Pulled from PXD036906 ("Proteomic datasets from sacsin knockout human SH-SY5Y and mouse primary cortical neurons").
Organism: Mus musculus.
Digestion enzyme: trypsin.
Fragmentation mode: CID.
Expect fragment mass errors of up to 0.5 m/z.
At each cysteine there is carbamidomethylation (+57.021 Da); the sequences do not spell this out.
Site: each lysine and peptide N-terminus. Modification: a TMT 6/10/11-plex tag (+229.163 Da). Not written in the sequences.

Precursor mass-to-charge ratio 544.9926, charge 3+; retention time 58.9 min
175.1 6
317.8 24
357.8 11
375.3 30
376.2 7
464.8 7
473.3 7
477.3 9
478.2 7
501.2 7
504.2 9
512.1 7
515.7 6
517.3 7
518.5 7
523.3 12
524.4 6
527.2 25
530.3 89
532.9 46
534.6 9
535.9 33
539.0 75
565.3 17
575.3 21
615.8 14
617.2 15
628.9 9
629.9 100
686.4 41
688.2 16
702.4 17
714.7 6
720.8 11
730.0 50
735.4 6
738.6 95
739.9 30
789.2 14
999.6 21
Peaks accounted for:
175.1	y1 +R
375.3	y3 +LS
504.2	y4 +E
575.3	y5 +A
999.6	y9
628.9	y11++ +TR
317.8	b3++ +FTR
473.3	b6++ +PLT
530.3	b7++ +L
565.3	b8++ +A
629.9	b9++ +E
686.4	b10++ +L
730.0	b11++ +S
720.8	b11-H2O++
539.0	prec-H2O+++
376.2	y3 13C
Best candidate: FTRPLTLAELSR
Confidence: near certain, 99%
Mods: only the fixed ones
Formula: C71[13C]4H126N19[15N]O20
Theoretical neutral mass: 1631.9562 Da
Precursor error: -0.1 ppm
Share of listed intensity explained: 56%
Bonds covered: 8 of 11
Protein: Protein KTI12 homolog (Kti12, Q9D1R2)
Residues: 306-317
Taxon: Mus musculus
Observed mass: 1631.956 Da